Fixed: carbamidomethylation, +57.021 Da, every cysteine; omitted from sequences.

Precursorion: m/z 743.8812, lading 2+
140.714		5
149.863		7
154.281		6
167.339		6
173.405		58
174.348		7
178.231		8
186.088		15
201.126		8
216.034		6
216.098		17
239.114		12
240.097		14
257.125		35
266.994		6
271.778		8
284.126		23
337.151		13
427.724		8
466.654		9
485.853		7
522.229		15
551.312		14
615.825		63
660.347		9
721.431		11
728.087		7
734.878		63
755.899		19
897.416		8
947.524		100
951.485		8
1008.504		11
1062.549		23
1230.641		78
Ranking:
1. QGAPADPEAVSGFLK [90%]
Modifications: none | Monoisotopic mass: 1485.7464 Da | Mass error: +1.0 ppm | Neutral mass: 1485.748 Da
Identified fragments:
- y_9, 947.524
- y_12, 1230.641
- y_12(2+), 615.825
- prec-H2O(2+), 734.878
- b_3, 257.125
- y_10, 1062.549
- int(PAD), 284.126
- b_6-H2O, 522.229
- b_2, 186.088
- b_3-NH3, 240.097
- b_4-NH3, 337.151
- b_3-H2O, 239.114
- y_7, 721.431

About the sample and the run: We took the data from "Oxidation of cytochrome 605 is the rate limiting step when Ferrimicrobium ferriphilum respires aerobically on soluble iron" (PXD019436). Taxon: Ferrimicrobium acidiphilum DSM 19497. Conditions of this sample: strain: DSM 19497; material: cells. The enzyme used for digestion was trypsin. Peptides were fragmented with HCD and the spectra were recorded on Orbitrap Fusion.